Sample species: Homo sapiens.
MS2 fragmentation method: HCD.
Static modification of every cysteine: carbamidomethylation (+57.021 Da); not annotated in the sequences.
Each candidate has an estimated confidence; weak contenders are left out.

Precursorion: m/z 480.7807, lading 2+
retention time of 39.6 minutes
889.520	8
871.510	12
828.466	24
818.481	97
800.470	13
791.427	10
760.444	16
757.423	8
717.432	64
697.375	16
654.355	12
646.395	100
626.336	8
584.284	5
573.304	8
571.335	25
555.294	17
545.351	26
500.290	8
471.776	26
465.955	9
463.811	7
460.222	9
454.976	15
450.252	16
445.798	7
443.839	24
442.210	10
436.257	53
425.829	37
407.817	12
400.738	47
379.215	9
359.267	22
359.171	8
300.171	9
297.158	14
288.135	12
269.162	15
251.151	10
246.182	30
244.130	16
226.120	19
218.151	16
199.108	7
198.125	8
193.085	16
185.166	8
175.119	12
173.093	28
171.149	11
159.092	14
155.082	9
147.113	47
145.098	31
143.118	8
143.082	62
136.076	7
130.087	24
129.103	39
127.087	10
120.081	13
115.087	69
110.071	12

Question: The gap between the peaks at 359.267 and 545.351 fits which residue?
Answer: Gap: 186.084 | Match: tryptophan (W) | Residue mass: 186.079

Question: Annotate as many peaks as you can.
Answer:
mz,ion
147.113,y1 +K
246.182,y2 +V
359.267,y3 +L
545.351,y4 +W
646.395,y5 +T
717.432,y6 +A
818.481,y7 +T
889.520,y8 +A
143.082,b2 +AA
244.130,b3 +T
129.103,y1-H2O
130.087,y1-NH3
800.470,y7-H2O
400.738,y7-H2O++
871.510,y8-H2O
436.257,y8-H2O++
226.120,b3-H2O
297.158,b4-H2O
584.284,b6-H2O
697.375,b7-H2O
115.087,a2
471.776,prec-H2O++
145.098,int(AT-CO)
155.082,int(AT-H2O)
173.093,int(AT)
288.135,int(TW)
300.171,int(WL)
359.171,int(ATW)
460.222,int(TATW)
500.290,int(TWLV)
159.092,imm. W

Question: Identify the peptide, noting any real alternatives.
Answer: AATATWLVK
Estimated confidence: secure
Other possibilities: -

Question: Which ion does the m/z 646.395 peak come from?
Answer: Peak at m/z 646.395, assigned y5: the last 5 residues (TWLVK), charge 1+.